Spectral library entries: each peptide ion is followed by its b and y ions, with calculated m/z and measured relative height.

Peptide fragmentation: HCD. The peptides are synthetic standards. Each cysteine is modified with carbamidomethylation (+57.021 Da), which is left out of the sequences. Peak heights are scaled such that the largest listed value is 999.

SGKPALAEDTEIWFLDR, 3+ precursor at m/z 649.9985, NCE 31
[175.12,190] (y1)
[273.16,60] (b3)
[290.15,90] (y2)
[313.19,10] (b7²⁺)
[368.69,40] (y5²⁺)
[377.71,30] (b8²⁺)
[403.23,200] (y3)
[425.23,20] (y6²⁺)
[435.22,40] (b9²⁺)
[441.25,40] (b5)
[485.75,60] (b10²⁺)
[550.30,629] (y4)
[554.33,180] (b6)
[625.37,180] (b7)
[736.38,999] (y5)
[754.41,100] (b8)
[849.46,380] (y6)
[869.44,120] (b9)
[970.48,60] (b10)
[978.50,140] (y7)
[1079.55,70] (y8)
[1099.53,260] (b11)
[1194.58,70] (y9)
[1212.61,90] (b12)
[1323.62,10] (y10)

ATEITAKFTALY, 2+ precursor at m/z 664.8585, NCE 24
[173.09,160] (b2)
[182.08,709] (y1)
[295.17,450] (y2)
[302.13,340] (b3)
[366.20,50] (y3)
[415.22,190] (b4)
[467.25,30] (y4)
[482.26,60] (b9²⁺)
[516.27,130] (b5)
[517.78,280] (b10²⁺)
[574.32,210] (b11²⁺)
[578.82,40] (y10²⁺)
[587.30,120] (b6)
[614.32,30] (y5)
[629.34,20] (y11²⁺)
[715.40,50] (b7)
[742.41,140] (y6)
[813.45,260] (y7)
[862.47,100] (b8)
[914.50,679] (y8)
[963.51,170] (b9)
[1027.58,230] (y9)
[1034.55,999] (b10)
[1147.64,440] (b11)
[1156.62,120] (y10)

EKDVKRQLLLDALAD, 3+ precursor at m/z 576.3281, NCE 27
[134.04,360] (y1)
[205.08,460] (y2)
[318.17,20] (y3)
[373.17,10] (b3)
[499.29,30] (b8²⁺)
[555.84,20] (b9²⁺)
[612.38,50] (b10²⁺)
[669.89,80] (b11²⁺)
[705.41,889] (b12²⁺)
[761.95,999] (b13²⁺)
[797.47,290] (b14²⁺)

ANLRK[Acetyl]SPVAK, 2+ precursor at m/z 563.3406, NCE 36
[147.11,519] (y1)
[186.09,150] (b2)
[218.15,749] (y2)
[299.17,20] (b3)
[313.19,20] (b5²⁺)
[317.22,30] (y3)
[356.71,280] (b6²⁺)
[405.24,210] (b7²⁺)
[414.27,130] (y4)
[454.77,40] (b8²⁺)
[455.27,130] (b4)
[470.80,20] (y8²⁺)
[490.29,10] (b9²⁺)
[501.30,40] (y5)
[527.82,40] (y9²⁺)
[625.38,80] (b5)
[671.41,40] (y6)
[712.41,999] (b6)
[809.46,40] (b7)
[908.53,539] (b8)
[940.59,30] (y8)
[979.57,330] (b9)

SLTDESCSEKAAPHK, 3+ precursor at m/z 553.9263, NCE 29
[147.11,60] (y1)
[201.12,260] (b2)
[284.17,40] (y2)
[302.17,30] (b3)
[381.22,130] (y3)
[452.26,40] (y4)
[514.25,20] (y9²⁺)
[523.30,50] (y5)
[557.77,140] (y10²⁺)
[622.29,190] (y11²⁺)
[651.39,30] (y6)
[679.80,240] (y12²⁺)
[730.33,999] (y13²⁺)
[780.44,20] (y7)
[867.47,40] (y8)
[1027.50,20] (y9)
[1114.53,30] (y10)

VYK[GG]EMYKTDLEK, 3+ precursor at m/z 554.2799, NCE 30
[147.11,160] (y1)
[263.14,100] (b2)
[276.16,60] (y2)
[389.24,100] (y3)
[448.74,20] (y7²⁺)
[504.27,80] (y4)
[505.28,70] (b3)
[514.26,50] (y8²⁺)
[578.78,90] (y9²⁺)
[579.29,50] (b8²⁺)
[605.31,170] (y5)
[634.32,20] (b4)
[699.85,849] (y10²⁺)
[733.41,130] (y6)
[765.36,20] (b5)
[781.38,999] (y11²⁺)
[896.47,80] (y7)
[928.42,30] (b6)
[1027.51,110] (y8)
[1156.56,110] (y9)
[1157.57,40] (b8)

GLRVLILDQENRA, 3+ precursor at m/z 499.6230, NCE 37
[171.11,30] (b2)
[246.16,40] (y2)
[270.19,50] (b5²⁺)
[326.73,20] (b6²⁺)
[327.21,190] (b3)
[360.20,400] (y3)
[426.28,180] (b4)
[489.24,380] (y4)
[539.37,939] (b5)
[617.30,529] (y5)
[652.45,999] (b6)
[732.33,589] (y6)
[765.53,100] (b7)
[845.41,170] (y7)
[880.56,120] (b8)
[958.50,20] (y8)

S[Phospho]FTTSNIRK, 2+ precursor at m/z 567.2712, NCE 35
[147.11,160] (y1)
[303.21,180] (y2)
[315.07,100] (b2)
[359.71,90] (y6²⁺)
[410.24,280] (y7²⁺)
[416.30,110] (y3)
[483.77,210] (y8²⁺)
[530.34,190] (y4)
[617.37,999] (y5)
[718.42,839] (y6)
[819.47,340] (y7)

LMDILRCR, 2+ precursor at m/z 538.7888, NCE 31
[175.12,230] (y1)
[245.13,100] (b2)
[335.15,30] (y2)
[359.21,999] (y5²⁺)
[360.16,240] (b3)
[416.73,160] (y6²⁺)
[473.24,30] (b4)
[482.25,140] (y7²⁺)
[604.33,30] (y4)
[742.43,50] (b6)
[832.45,40] (y6)

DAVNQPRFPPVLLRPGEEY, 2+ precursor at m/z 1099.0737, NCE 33
[182.08,140] (y1)
[187.07,669] (b2)
[286.14,699] (b3)
[311.12,40] (y2)
[400.18,430] (b4)
[440.17,40] (y3)
[513.26,140] (b9²⁺)
[528.24,280] (b5)
[561.79,50] (b10²⁺)
[594.24,689] (y5)
[635.35,220] (y11²⁺)
[667.86,50] (b12²⁺)
[750.34,140] (y6)
[781.40,340] (b7)
[802.46,370] (b14²⁺)
[835.46,360] (y14²⁺)
[863.43,110] (y7)
[928.46,220] (b8)
[944.02,220] (b17²⁺)
[956.51,60] (y16²⁺)
[976.51,110] (y8)
[1008.54,150] (b18²⁺)
[1041.56,999] (y18²⁺)

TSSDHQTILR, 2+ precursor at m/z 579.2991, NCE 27
[175.12,280] (y1)
[189.09,200] (b2)
[276.12,10] (b3)
[288.20,130] (y2)
[384.23,579] (y6²⁺)
[391.15,100] (b4)
[401.29,90] (y3)
[441.74,190] (y7²⁺)
[485.26,999] (y8²⁺)
[502.33,350] (y4)
[528.20,210] (b5)
[528.78,689] (y9²⁺)
[630.39,460] (y5)
[656.26,160] (b6)
[757.31,70] (b7)
[767.45,300] (y6)
[870.40,90] (b8)
[882.48,130] (y7)
[969.51,270] (y8)
[983.48,120] (b9)
[1056.54,30] (y9)

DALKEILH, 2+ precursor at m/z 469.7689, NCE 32
[156.08,999] (y1)
[187.07,170] (b2)
[269.16,230] (y2)
[300.16,40] (b3)
[320.19,100] (y5²⁺)
[376.74,150] (y6²⁺)
[382.24,90] (y3)
[412.26,120] (y7²⁺)
[428.25,40] (b4)
[511.29,230] (y4)
[557.29,170] (b5)
[639.38,350] (y5)
[670.38,180] (b6)
[752.47,100] (y6)
[783.46,70] (b7)

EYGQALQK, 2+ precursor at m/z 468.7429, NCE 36
[147.11,531] (y1)
[275.17,632] (y2)
[388.26,392] (y3)
[459.29,898] (y4)
[587.35,76] (y5)
[644.37,999] (y6)
[807.44,63] (y7)